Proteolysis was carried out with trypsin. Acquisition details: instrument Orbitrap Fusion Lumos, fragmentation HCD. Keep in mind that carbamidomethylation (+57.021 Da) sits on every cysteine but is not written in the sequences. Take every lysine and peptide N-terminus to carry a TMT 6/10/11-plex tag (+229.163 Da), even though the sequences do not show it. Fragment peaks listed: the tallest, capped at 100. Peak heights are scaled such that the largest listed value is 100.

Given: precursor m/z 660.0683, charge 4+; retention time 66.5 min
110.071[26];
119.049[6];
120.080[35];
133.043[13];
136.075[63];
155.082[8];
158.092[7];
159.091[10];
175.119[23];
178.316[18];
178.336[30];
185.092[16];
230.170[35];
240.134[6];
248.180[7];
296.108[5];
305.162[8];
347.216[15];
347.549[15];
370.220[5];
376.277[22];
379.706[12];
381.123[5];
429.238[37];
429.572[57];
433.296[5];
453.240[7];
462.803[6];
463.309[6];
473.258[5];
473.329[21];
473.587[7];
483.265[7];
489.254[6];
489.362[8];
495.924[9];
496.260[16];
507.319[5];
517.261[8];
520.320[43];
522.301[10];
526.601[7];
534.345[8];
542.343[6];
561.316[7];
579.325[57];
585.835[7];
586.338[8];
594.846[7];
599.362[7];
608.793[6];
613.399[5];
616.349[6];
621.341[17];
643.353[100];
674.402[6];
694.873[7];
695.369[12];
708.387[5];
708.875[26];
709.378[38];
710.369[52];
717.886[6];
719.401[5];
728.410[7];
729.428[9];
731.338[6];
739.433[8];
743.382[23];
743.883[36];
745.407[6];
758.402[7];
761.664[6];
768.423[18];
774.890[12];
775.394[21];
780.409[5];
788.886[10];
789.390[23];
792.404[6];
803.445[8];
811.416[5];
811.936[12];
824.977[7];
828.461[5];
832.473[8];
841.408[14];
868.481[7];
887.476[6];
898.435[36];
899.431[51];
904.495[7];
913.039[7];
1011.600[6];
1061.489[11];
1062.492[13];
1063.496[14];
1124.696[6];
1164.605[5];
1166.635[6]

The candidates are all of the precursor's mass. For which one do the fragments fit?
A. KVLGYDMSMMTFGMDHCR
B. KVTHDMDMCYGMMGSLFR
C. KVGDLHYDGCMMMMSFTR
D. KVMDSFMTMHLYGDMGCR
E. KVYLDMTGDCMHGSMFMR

KVTHDMDMCYGMMGSLFR, labeled B.

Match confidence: firm
What each peak is: 110.07 -> imm H | 120.08 -> imm F | 133.04 -> imm C(cam) | 136.08 -> imm Y | 158.09 -> y1-NH3 | 175.12 -> y1 | 230.17 -> whole tag | 305.16 -> y2-NH3 | 347.22 -> b5^3+ | 347.55 -> b5^3+ M+1 | 381.12 -> int. CYG | 429.24 -> b7^3+ | 429.57 -> b7^3+ M+1 | 462.80 -> b4^2+ | 463.31 -> b4^2+ M+1 | 520.32 -> b5^2+ | 522.30 -> y4 | 561.32 -> y5-H2O | 579.33 -> y5 | 585.84 -> b6^2+ | 586.34 -> b6^2+ M+1 | 643.35 -> b7^2+ | 708.88 -> b8^2+ | 709.38 -> b8^2+ M+1 | 710.37 -> y6 | 788.89 -> b9^2+ | 841.41 -> y7 | 898.44 -> y8 | 1061.49 -> y9 | 1062.49 -> y9 M+1 | 1063.50 -> y9 M+2